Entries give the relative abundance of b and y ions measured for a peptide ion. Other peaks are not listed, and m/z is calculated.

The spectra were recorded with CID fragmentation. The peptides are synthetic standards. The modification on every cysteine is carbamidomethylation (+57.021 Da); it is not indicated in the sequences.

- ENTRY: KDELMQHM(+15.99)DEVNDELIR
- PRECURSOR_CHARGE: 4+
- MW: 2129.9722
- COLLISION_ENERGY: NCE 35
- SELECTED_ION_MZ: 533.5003
Peak|m/e|height|label
1|175.119|202|y1
2|187.090|50|b3²⁺
3|201.147|70|y3²⁺
4|244.129|47|b2
5|288.203|355|y2
6|309.152|34|b5²⁺
7|323.182|89|y5²⁺
8|373.172|107|b3
9|373.181|107|b6²⁺
10|380.203|203|y6²⁺
11|401.287|524|y3
12|425.178|156|b10³⁺
13|429.738|123|y7²⁺
14|458.201|373|b11³⁺
15|486.256|186|b4
16|494.259|176|y8²⁺
17|496.215|375|b12³⁺
18|505.568|423|y12³⁺
19|515.228|958|b8²⁺
20|549.248|86|y13³⁺
21|551.772|153|y9²⁺
22|572.742|323|b9²⁺
23|577.571|540|b14³⁺
24|615.266|347|b15³⁺
25|617.296|117|b5
26|625.290|182|y10²⁺
27|637.263|870|b10²⁺
28|645.357|402|y5
29|668.300|971|y16³⁺
30|686.797|1000|b11²⁺
31|693.820|146|y11²⁺
32|743.819|259|b12²⁺
33|745.355|94|b6
34|759.400|151|y6
35|801.332|230|b13²⁺
36|823.369|47|y13²⁺
37|858.468|70|y7
38|865.853|162|b14²⁺
39|879.911|30|y14²⁺
40|882.414|20|b7
41|922.396|39|b15²⁺
42|944.432|2|y15²⁺
43|987.511|4|y8
44|1029.449|9|b8
45|1249.573|3|y10

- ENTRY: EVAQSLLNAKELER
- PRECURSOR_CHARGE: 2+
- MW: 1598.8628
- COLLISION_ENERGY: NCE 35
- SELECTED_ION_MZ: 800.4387
Peak|m/e|height|label
1|229.118|8|b2
2|300.155|17|b3
3|304.162|64|y2
4|417.246|142|y3
5|428.214|48|b4
6|430.235|12|y7²⁺
7|486.777|7|y8²⁺
8|515.246|46|b5
9|527.798|15|b10²⁺
10|543.319|42|y9²⁺
11|546.288|313|y4
12|586.835|99|y10²⁺
13|592.320|125|b11²⁺
14|628.330|68|b6
15|650.865|157|y11²⁺
16|674.383|302|y5
17|686.383|1000|y12²⁺
18|713.383|6|b13²⁺
19|735.917|258|y13²⁺
20|741.414|103|b7
21|745.420|299|y6
22|855.457|35|b8
23|859.463|723|y7
24|926.494|77|b9
25|972.547|886|y8
26|1054.589|25|b10
27|1085.631|355|y9
28|1172.663|580|y10
29|1183.632|115|b11
30|1296.716|67|b12
31|1300.722|83|y11
32|1371.759|68|y12
33|1425.758|80|b13

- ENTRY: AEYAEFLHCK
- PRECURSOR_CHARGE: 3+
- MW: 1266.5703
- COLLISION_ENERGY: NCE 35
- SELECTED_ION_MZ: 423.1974
Peak|m/e|height|label
1|147.113|57|y1
2|201.087|1000|b2
3|222.605|10|y3²⁺
4|279.147|22|y4²⁺
5|307.143|73|y2
6|352.681|148|y5²⁺
7|364.150|114|b3
8|417.202|15|y6²⁺
9|435.187|25|b4
10|444.202|92|y3
11|481.224|17|b8²⁺
12|557.286|50|y4
13|561.240|32|b9²⁺
14|564.230|35|b5
15|598.774|322|y9²⁺
16|704.355|52|y5
17|711.298|22|b6
18|824.383|5|b7
19|833.397|38|y6
20|904.435|10|y7

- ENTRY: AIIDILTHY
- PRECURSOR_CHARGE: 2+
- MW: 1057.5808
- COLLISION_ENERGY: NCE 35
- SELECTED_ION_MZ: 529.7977
Peak|m/e|height|label
1|182.081|247|y1
2|185.128|261|b2
3|267.140|2|y4²⁺
4|298.213|130|b3
5|319.140|195|y2
6|323.682|1|y5²⁺
7|381.195|7|y6²⁺
8|413.239|246|b4
9|420.188|313|y3
10|437.737|309|y7²⁺
11|439.261|212|b8²⁺
12|494.279|23|y8²⁺
13|533.272|3|y4
14|639.408|248|b6
15|646.356|128|y5
16|740.455|99|b7
17|761.383|411|y6
18|874.467|1000|y7
19|877.514|869|b8
20|987.551|3|y8

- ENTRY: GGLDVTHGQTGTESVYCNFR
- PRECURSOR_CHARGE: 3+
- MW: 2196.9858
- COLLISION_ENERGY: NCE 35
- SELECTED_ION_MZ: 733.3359
Peak|m/e|height|label
1|228.134|6|b3
2|298.634|6|y4²⁺
3|322.187|27|y2
4|343.161|17|b4
5|369.182|3|b8²⁺
6|380.166|78|y5²⁺
7|429.700|27|y6²⁺
8|433.212|7|b9²⁺
9|436.230|81|y3
10|442.230|18|b5
11|473.216|24|y7²⁺
12|483.736|15|b10²⁺
13|512.246|15|b11²⁺
14|537.737|17|y8²⁺
15|543.277|20|b6
16|562.770|38|b12²⁺
17|588.261|24|y9²⁺
18|596.261|277|y4
19|616.772|23|y10²⁺
20|627.291|132|b13²⁺
21|667.296|70|y11²⁺
22|670.807|153|b14²⁺
23|680.336|28|b7
24|720.342|221|b15²⁺
25|737.358|3|b8
26|759.324|1000|y5
27|801.873|165|b16²⁺
28|828.365|28|y14²⁺
29|858.393|121|y6
30|865.416|75|b9
31|878.889|44|y15²⁺
32|928.423|46|y16²⁺
33|938.910|36|b18²⁺
34|945.425|203|y7
35|966.464|43|b10
36|985.937|73|y17²⁺
37|1012.444|54|b19²⁺
38|1023.485|21|b11
39|1074.467|38|y8
40|1124.533|20|b12
41|1175.515|10|y9
42|1232.536|8|y10
43|1253.576|19|b13
44|1333.584|2|y11
45|1340.608|7|b14
46|1439.676|22|b15
47|1461.643|1|y12
48|1518.664|1|y13
49|1602.740|2|b16

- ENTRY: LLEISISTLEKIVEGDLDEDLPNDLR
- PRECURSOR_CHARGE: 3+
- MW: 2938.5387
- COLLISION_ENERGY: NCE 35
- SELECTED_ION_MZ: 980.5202
Peak|m/e|height|label
1|288.203|51|y2
2|356.218|18|b3
3|403.230|40|y3
4|469.302|18|b4
5|486.243|14|y8²⁺
6|517.273|35|y4
7|556.334|30|b5
8|600.299|26|y10²⁺
9|614.326|1000|y5
10|614.363|1000|b11²⁺
11|669.418|49|b6
12|686.323|116|y12²⁺
13|720.440|70|b13²⁺
14|727.410|141|y6
15|756.450|110|b7
16|813.472|102|b15²⁺
17|842.437|259|y7
18|857.498|77|b8
19|927.527|143|b17²⁺
20|970.582|49|b9
21|971.479|221|y8
22|985.489|42|y17²⁺
23|1086.506|192|y9
24|1092.555|49|y19²⁺
25|1099.625|34|b10
26|1107.075|99|b20²⁺
27|1136.071|99|y20²⁺
28|1163.617|775|b21²⁺
29|1192.613|76|y21²⁺
30|1199.590|72|y10
31|1227.719|184|b11
32|1236.129|61|y22²⁺
33|1292.671|20|y23²⁺
34|1314.617|51|y11
35|1326.679|94|b24²⁺
36|1340.804|100|b12
37|1371.639|112|y12
38|1413.735|16|y25²⁺
39|1439.872|49|b13
40|1500.681|31|y13
41|1568.915|88|b14
42|1599.750|9|y14
43|1740.963|11|b16
44|1969.971|8|y17

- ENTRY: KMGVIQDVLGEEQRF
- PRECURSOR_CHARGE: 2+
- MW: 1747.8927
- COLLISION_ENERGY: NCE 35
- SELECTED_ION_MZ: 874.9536
Peak|m/e|height|label
1|260.143|19|b2
2|317.164|16|b3
3|322.187|39|y2
4|416.233|110|b4
5|436.239|5|b8²⁺
6|450.246|311|y3
7|489.256|1|y8²⁺
8|521.292|3|b10²⁺
9|529.317|164|b5
10|579.289|303|y4
11|650.334|9|b12²⁺
12|657.375|97|b6
13|667.341|15|y11²⁺
14|708.331|155|y5
15|714.364|24|b13²⁺
16|716.875|7|y12²⁺
17|745.386|10|y13²⁺
18|765.353|1000|y6
19|772.402|468|b7
20|792.414|464|b14²⁺
21|810.906|88|y14²⁺
22|878.437|154|y7
23|977.505|763|y8
24|984.555|374|b9
25|1041.576|75|b10
26|1092.532|594|y9
27|1170.619|175|b11
28|1220.591|701|y10
29|1299.661|207|b12
30|1333.675|637|y11
31|1427.720|33|b13
32|1432.743|54|y12
33|1489.765|323|y13
34|1620.805|137|y14